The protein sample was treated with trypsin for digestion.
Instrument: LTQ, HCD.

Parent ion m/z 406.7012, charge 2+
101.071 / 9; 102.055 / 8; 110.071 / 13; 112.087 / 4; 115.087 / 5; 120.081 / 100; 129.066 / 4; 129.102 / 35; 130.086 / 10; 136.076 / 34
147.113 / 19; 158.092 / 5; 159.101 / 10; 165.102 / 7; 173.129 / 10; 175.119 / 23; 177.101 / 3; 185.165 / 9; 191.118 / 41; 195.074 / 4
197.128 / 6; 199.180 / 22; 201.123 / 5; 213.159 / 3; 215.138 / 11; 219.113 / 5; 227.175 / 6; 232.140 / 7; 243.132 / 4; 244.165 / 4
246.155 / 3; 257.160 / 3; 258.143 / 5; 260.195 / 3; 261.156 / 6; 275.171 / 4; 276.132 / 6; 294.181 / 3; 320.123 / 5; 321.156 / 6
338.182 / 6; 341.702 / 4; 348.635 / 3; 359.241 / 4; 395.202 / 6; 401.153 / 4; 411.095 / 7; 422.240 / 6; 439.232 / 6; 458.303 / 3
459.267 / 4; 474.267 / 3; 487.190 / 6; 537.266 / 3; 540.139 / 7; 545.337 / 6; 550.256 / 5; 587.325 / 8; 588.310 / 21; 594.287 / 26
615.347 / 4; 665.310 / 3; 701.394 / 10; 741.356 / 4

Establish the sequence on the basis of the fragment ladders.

The precursor appears at m/z 406.7012 with charge 2+; its neutral mass is 811.388 Da.

y-ion series, C-terminus onward, starting at 19.018 (water plus a proton):
y1 147.113: +128.095 = K
y2 275.171: +128.058 = Q
y3 422.240: +147.069 = F
y4 537.266: +115.026 = D
y5 594.287: +57.021 = G
y6 741.356: +147.069 = F
MH+ minus the last y ion: 71.04 = A

b-ion ladder, read starting at the N-terminus, from a single proton (1.007):
b2 219.113: +218.106 = a mass that would fit A + F
b3 276.132: +57.019 = G

This spectrum was matched to AFGDFQK, which has a computed mass of 811.386 Da.

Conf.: confident, 99%
Marked peaks:
- 101.071: immonium Q
- 120.081: immonium F
- 129.102: y(1)-H2O
- 130.086: y(1)-NH3
- 147.113: y(1)
- 191.118: a(2)
- 219.113: b(2)
- 257.160: y(2)-H2O
- 258.143: y(2)-NH3
- 275.171: y(2)
- 276.132: b(3)
- 320.123: int(FGD)
- 422.240: y(3)
- 537.266: y(4)
- 594.287: y(5)
- 741.356: y(6)